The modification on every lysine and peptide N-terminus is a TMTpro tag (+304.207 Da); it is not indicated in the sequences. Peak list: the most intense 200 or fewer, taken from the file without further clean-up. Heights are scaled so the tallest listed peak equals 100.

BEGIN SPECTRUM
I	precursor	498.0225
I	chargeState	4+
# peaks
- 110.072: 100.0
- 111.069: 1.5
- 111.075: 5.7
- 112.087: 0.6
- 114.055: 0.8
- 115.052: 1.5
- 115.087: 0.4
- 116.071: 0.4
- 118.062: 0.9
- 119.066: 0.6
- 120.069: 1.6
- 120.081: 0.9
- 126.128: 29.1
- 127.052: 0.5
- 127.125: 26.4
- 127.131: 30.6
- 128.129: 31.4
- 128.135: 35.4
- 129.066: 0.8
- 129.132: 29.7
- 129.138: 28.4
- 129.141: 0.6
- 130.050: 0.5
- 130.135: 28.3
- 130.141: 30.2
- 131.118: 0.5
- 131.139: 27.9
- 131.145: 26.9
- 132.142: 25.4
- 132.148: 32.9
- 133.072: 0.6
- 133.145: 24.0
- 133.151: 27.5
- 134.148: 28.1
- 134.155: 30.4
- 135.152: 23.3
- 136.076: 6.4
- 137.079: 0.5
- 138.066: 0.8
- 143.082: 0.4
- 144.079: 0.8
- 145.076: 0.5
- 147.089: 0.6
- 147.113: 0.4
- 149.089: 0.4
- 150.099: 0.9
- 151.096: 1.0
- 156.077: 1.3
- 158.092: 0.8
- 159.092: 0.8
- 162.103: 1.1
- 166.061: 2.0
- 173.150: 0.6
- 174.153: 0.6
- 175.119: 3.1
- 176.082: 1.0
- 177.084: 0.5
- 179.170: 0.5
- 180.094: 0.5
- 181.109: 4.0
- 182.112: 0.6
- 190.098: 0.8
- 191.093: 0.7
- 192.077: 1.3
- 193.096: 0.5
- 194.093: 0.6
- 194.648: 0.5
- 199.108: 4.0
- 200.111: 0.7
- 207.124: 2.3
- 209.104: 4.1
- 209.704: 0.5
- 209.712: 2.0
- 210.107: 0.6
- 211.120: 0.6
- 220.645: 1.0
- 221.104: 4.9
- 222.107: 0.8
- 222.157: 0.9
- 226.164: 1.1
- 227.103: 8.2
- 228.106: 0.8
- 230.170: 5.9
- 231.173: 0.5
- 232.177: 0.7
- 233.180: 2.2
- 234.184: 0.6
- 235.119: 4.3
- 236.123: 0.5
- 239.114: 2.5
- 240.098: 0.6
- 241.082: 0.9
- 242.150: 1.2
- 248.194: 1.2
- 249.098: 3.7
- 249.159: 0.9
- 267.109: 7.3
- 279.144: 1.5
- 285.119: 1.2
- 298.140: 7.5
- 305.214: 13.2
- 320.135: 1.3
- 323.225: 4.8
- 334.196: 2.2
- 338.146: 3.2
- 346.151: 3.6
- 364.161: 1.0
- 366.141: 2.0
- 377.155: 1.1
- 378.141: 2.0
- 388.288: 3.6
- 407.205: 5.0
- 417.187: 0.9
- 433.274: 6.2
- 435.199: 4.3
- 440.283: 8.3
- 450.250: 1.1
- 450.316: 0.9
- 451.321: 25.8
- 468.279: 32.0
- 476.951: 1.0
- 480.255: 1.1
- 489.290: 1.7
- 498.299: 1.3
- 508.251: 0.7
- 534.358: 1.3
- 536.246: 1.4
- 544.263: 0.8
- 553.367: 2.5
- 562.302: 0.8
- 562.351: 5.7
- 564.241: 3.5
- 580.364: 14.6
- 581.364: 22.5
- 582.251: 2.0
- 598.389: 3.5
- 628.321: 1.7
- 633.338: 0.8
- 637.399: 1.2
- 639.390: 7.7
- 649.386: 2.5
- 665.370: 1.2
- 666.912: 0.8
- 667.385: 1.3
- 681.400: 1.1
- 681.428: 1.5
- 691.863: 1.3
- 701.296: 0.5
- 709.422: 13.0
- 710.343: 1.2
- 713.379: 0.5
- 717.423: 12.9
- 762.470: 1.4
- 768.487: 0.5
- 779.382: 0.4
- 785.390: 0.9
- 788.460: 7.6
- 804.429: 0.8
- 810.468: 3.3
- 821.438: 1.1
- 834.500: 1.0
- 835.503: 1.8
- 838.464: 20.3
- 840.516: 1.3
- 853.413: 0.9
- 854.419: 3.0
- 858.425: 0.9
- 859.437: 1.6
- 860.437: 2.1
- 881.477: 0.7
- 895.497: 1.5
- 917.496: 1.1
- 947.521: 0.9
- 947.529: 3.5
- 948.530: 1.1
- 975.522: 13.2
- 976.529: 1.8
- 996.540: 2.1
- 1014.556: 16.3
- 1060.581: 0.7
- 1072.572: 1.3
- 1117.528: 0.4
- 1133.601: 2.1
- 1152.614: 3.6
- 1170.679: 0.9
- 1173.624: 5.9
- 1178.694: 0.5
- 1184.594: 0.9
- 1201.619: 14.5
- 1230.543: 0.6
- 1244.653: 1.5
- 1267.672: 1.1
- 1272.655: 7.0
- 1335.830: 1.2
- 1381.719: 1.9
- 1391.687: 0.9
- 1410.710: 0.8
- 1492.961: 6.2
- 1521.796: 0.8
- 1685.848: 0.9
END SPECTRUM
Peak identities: 451.32 is y1, 226.16 is y1²⁺, 580.36 is y2, 717.42 is y3, 788.46 is y4, 917.50 is y5, 1014.56 is y6, 1521.80 is y10, 468.28 is b1, 581.36 is b2, 709.42 is b3, 838.46 is b4, 975.52 is b5, 1072.57 is b6, 1201.62 is b7, 1272.66 is b8, 562.35 is y2-H2O, 450.25 is y5-H2O²⁺, 996.54 is y6-H2O, 1133.60 is y7-H2O, 821.44 is b4-NH3, 1184.59 is b7-NH3, 628.32 is b8-NH3²⁺, 440.28 is a1, 553.37 is a2, 681.43 is a3, 810.47 is a4, 947.53 is a5, 1173.62 is a7, 1244.65 is a8, 181.11 is internal AH-CO, 199.11 is internal PE-CO, 207.12 is internal HP-CO, 209.10 is internal AH, 227.10 is internal PE, 235.12 is internal HP, 239.11 is internal EH-CO, 242.15 is internal LQ, 249.10 is internal EH-H2O, 267.11 is internal EH, 298.14 is internal PEA, 320.14 is internal EAH-H2O, 338.15 is internal EAH, 346.15 is internal EHP-H2O, 364.16 is internal EHP, 435.20 is internal HPEA, 508.25 is internal LQEH, 564.24 is internal PEAHE, 110.07 is imm. H, 136.08 is imm. Y, 305.21 is cleaved tag, 126.13 is reporter ion, 127.13 is reporter ion, 127.13 is reporter ion, 128.13 is reporter ion, 128.14 is reporter ion, 129.13 is reporter ion, 129.14 is reporter ion, 129.14 is reporter ion, 130.14 is reporter ion, 130.14 is reporter ion, 131.14 is reporter ion, 131.15 is reporter ion, 132.14 is reporter ion, 132.15 is reporter ion, 133.15 is reporter ion, 133.15 is reporter ion, 134.15 is reporter ion, 134.16 is reporter ion, 135.15 is reporter ion, 111.08 is imm. H+i, 137.08 is imm. Y+i, 182.11 is internal AH-CO+i, 200.11 is internal PE-CO+i, 210.11 is internal AH+i, 228.11 is internal PE+i, 236.12 is internal HP+i, 948.53 is a5+i, 976.53 is b5+i
Call: YLQEHPEAHEK
P(correct): 99%
PTMs: only the fixed ones
Calculated monoisotopic mass: 1988.0613 Da
Intensity explained: 85%
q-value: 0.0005
Order taken from the database: none

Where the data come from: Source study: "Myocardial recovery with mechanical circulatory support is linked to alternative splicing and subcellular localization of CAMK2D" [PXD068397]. The sample is from Homo sapiens. Digestion: trypsin. The spectra were recorded on Q Exactive HF-X. Multiply charged fragments may be listed at their singly charged m/z, since the data were charge-deconvoluted.